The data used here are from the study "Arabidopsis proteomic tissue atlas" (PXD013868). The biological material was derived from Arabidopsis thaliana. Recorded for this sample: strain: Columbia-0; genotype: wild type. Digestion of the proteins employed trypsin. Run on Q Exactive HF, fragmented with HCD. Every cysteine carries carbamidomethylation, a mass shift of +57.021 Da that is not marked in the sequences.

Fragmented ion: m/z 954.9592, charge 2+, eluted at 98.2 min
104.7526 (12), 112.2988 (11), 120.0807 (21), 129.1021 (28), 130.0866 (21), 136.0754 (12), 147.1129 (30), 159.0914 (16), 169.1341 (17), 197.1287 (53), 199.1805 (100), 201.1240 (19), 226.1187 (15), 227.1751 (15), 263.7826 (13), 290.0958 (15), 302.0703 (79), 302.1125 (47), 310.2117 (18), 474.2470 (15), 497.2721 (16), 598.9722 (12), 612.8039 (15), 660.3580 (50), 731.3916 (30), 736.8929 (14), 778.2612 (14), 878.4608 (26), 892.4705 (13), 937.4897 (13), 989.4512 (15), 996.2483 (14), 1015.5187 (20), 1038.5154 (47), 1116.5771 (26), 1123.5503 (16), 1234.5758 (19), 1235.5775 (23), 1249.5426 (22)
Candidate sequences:
- GSSWDFLTHFAPSETVK: probable, 90%
Chemical formula: C88H125N21O27; Calculated monoisotopic mass: 1907.9054 Da; Precursor error: -0.8 ppm; Backbone bonds with an ion: 6 of 16; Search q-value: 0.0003
Labelled peaks:
| m/z | ion |
|---|---|
| 660.36 | y6 |
| 731.39 | y7 |
| 147.11 | y1 |
| 129.10 | y1-H2O |
| 878.46 | y8 |
| 1116.58 | y10 |
| 120.08 | imm. F |
| 130.09 | y1-NH3 |
| 1015.52 | y9 |
| 159.09 | imm. W |